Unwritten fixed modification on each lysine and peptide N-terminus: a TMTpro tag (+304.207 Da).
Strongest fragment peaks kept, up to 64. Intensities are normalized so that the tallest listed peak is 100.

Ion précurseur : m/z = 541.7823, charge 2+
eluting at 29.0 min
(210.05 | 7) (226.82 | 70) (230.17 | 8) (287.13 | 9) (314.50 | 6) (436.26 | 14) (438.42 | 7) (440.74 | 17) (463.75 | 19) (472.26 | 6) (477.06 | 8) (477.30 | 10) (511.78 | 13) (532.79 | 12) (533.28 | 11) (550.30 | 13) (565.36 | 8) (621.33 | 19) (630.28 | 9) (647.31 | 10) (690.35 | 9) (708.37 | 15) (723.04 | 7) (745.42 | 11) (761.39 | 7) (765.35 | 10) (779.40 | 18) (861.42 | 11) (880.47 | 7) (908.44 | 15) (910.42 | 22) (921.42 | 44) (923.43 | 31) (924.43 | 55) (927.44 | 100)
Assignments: 647.31 = y6+, 436.26 = b1+, 550.30 = b2+, 621.33 = b3+, 708.37 = b4+, 779.40 = b5+, 908.44 = b6+, 287.13 = y2-NH3+, 630.28 = y6-NH3+, 690.35 = b4-H2O+, 761.39 = b5-H2O+
Assignment: MNASAER - 99%
Formula: C37[13C]7H76N12[15N]2O15S; Matched intensity: 22%; Species: Bdellovibrio bacteriovorus; Observed mass: 1081.550 Da; Order not fixed by the main ion series: none

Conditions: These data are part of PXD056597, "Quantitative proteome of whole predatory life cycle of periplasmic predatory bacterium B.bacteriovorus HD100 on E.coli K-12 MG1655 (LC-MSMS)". Sample species: Bdellovibrio bacteriovorus HD100. Conditions of this sample: strain: HD100 and K-12 MG1655; material: cell pellet; genotype: wild type; medium: Ca/HEPES buffer. The peptides come from proteins digested with trypsin. Spectrometer: Orbitrap Fusion Lumos.